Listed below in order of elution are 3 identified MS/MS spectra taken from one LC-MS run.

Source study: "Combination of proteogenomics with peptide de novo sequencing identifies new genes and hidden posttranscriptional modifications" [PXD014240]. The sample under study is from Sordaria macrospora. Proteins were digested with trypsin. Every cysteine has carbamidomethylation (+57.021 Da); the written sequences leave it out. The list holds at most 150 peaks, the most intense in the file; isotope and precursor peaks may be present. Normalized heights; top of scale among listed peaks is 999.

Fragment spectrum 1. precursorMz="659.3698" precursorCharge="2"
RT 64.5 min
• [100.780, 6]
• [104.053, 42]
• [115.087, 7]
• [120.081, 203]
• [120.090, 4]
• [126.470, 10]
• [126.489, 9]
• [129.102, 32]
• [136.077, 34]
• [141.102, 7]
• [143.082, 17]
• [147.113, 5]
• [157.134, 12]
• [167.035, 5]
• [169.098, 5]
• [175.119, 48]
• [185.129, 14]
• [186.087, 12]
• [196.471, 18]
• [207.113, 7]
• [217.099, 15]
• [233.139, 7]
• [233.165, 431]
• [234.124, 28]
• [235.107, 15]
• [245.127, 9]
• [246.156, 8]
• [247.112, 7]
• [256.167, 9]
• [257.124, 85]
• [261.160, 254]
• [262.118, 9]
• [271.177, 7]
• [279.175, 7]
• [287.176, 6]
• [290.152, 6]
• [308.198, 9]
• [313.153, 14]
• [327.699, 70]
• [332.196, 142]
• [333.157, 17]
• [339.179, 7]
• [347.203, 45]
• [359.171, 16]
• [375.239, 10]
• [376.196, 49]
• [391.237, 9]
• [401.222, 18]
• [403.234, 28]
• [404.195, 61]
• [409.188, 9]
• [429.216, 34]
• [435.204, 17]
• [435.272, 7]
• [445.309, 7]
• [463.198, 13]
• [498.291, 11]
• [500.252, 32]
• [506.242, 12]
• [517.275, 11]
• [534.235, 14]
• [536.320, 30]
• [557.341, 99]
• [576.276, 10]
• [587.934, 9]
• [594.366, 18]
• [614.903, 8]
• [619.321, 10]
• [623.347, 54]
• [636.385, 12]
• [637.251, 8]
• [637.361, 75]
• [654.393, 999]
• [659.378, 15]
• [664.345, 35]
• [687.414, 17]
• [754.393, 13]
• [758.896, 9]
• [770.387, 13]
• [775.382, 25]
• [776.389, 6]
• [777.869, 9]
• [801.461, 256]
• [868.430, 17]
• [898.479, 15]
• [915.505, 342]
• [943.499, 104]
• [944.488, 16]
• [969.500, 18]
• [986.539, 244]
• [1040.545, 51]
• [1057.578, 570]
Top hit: FIAANFPPITAR
Est. probability: 0.99
Chemical formula: C63H96N16O15
Precursor error: +0.7 ppm
Explained intensity: 83%
Taxon: Sordaria macrospora
Identified fragments: 175.119 y1, 246.156 y2, 347.203 y3, 557.341 y5, 654.393 y6, 327.699 y6 2+, 801.461 y7, 915.505 y8, 986.539 y9, 1057.578 y10, 261.160 b2, 332.196 b3, 403.234 b4, 517.275 b5, 664.345 b6, 636.385 y6-H2O, 637.361 y6-NH3, 898.479 y8-NH3, 1040.545 y10-NH3, 500.252 b5-NH3, 233.165 a2, 375.239 a4, 115.087 internal-AA-CO, 143.082 internal-AA, 157.134 internal-IA-CO, 185.129 internal-IA, 186.087 internal-AN, 234.124 internal-NF-CO, 245.127 internal-FP, 256.167 internal-IAA, 257.124 internal-AAN, 262.118 internal-NF, 308.198 internal-PPI, 333.157 internal-ANF, 359.171 internal-NFP, 404.195 internal-AANF, 120.081 imm F
Likely interfering peptide: YALKVDKPASTMAASMTNMSTFLR [z=4] - 235.107 b2, 435.272 y3, 536.320 y4, 623.347 y5, 754.393 y6, 868.430 y7

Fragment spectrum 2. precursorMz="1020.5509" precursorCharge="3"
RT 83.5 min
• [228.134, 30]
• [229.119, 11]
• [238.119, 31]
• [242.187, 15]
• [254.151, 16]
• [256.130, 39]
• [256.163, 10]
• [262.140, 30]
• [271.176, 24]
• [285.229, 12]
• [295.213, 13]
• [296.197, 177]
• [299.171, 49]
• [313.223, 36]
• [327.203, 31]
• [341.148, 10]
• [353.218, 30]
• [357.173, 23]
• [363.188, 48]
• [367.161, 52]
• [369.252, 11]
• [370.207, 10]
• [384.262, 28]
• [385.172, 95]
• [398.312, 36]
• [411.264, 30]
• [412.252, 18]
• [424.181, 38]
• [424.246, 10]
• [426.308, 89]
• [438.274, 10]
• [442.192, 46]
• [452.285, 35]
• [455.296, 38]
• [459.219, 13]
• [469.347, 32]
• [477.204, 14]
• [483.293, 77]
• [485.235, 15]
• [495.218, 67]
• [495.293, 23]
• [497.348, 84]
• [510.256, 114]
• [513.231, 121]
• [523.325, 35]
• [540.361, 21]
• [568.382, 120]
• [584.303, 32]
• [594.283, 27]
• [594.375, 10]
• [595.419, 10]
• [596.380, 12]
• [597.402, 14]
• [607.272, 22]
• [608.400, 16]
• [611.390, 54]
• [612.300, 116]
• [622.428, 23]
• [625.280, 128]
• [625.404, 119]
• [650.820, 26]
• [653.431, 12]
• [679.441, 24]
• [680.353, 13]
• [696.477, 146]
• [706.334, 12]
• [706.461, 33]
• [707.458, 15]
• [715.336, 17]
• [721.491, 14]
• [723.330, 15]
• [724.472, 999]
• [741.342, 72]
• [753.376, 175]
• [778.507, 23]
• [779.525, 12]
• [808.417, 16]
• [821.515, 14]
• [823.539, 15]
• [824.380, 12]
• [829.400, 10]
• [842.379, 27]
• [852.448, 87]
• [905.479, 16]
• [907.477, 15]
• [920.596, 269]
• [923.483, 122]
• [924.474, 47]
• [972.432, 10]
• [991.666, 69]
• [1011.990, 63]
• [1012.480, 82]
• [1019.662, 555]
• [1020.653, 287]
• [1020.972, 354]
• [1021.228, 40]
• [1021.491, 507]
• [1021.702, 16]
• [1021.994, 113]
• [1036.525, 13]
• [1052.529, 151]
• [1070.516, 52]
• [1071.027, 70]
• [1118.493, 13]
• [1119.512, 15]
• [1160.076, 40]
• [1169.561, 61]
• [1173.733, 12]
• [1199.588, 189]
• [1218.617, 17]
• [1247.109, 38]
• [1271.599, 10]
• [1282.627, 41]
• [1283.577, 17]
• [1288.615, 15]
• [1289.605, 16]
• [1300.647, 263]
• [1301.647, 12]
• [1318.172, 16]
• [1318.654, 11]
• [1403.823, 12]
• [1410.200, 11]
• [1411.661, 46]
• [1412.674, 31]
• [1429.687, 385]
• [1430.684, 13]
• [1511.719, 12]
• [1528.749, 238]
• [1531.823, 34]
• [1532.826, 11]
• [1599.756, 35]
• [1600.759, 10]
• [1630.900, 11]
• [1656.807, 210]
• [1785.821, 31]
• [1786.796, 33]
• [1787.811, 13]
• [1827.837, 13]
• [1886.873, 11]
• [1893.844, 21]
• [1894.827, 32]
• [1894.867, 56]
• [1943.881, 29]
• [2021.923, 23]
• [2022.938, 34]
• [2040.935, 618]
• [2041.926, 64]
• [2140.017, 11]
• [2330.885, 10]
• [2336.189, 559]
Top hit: KLAIAAGVPVVPGTEGAVETFEAVKDFTDK
Est. probability: 0.99
Chemical formula: C139H223N33O44
Precursor error: +2.7 ppm
Explained intensity: 58%
Taxon: Sordaria macrospora
Identified fragments: 262.140 y2, 363.188 y3, 510.256 y4, 625.280 y5, 753.376 y6, 852.448 y7, 923.483 y8, 1052.529 y9, 1199.588 y10, 1300.647 y11, 650.820 y11 2+, 1429.687 y12, 715.336 y12 2+, 1528.749 y13, 1656.807 y15, 1785.821 y16, 1886.873 y17, 2140.017 y20, 1070.516 y20 2+, 2336.189 y22, 242.187 b2, 313.223 b3, 426.308 b4, 497.348 b5, 568.382 b6, 625.404 b7, 724.472 b8, 821.515 b9, 411.264 b9 2+, 920.596 b10, 1173.733 b13, 1403.823 b15, 607.272 y5-H2O, 905.479 y8-H2O, 1282.627 y11-H2O, 1411.661 y12-H2O, 706.334 y12-H2O 2+, 1511.719 y13-NH3, 2022.938 y19-H2O, 1011.990 y19-H2O 2+, 1012.480 y19-NH3 2+, 1160.076 y22-NH3 2+, 295.213 b3-H2O, 296.197 b3-NH3, 706.461 b8-H2O, 452.285 b10-NH3 2+, 285.229 a3, 398.312 a4, 469.347 a5, 696.477 a8, 228.134 internal-AGV, 229.119 internal-VE, 238.119 internal-PGT-H2O, 254.151 internal-GVP, 256.130 internal-PGT, 256.163 internal-AIA, 299.171 internal-AAGV, 327.203 internal-AIAA, 353.218 internal-GVPV, 369.252 internal-LAIA, 385.172 internal-PGTE, 442.192 internal-PGTEG, 513.231 internal-PGTEGA, 707.458 b8-H2O isotope, 1301.647 y11 isotope, 1412.674 y12-H2O isotope, 1430.684 y12 isotope

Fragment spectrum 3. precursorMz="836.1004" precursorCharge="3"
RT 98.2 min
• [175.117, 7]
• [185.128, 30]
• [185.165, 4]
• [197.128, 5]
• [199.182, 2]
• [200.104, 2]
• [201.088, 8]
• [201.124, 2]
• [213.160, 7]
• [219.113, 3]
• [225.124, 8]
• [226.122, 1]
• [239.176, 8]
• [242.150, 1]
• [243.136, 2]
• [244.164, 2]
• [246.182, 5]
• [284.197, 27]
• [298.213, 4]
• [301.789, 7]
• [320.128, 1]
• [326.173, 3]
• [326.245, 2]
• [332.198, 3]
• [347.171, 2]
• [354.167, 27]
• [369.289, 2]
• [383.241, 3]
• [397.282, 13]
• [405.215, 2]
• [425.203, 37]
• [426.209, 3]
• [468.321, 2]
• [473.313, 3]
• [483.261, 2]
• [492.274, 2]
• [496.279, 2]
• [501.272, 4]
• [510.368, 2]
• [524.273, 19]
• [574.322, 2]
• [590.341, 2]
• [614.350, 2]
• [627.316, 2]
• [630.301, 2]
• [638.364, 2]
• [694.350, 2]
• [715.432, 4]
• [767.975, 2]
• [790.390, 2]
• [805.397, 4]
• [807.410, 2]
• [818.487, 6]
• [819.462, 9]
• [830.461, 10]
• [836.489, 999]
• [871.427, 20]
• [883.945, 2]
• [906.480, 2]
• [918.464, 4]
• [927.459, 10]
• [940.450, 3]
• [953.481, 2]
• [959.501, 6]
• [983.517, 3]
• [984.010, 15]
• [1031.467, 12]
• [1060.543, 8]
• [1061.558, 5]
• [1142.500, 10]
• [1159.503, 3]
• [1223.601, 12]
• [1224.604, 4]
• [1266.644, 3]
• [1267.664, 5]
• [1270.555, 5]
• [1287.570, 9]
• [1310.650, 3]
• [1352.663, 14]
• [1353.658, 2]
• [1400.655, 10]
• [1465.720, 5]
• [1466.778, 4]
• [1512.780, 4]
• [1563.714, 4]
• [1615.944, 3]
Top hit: QLEAVLSDGKIEYTEDLENLVK
Est. probability: 0.99
Chemical formula: C110H180N26O40
Precursor error: -2.3 ppm
Explained intensity: 14%
Taxon: Sordaria macrospora
Identified fragments: 246.182 y2, 473.313 y4, 715.432 y6, 830.461 y7, 959.501 y8, 1060.543 y9, 1223.601 y10, 1352.663 y11, 1465.720 y12, 983.517 y17 2+, 242.150 b2, 918.464 y16-NH3 2+, 225.124 b2-NH3, 354.167 b3-NH3, 425.203 b4-NH3, 524.273 b5-NH3, 1266.644 b12-NH3, 284.197 internal-AVL, 426.209 b4-NH3 isotope, 1224.604 y10 isotope, 1353.658 y11 isotope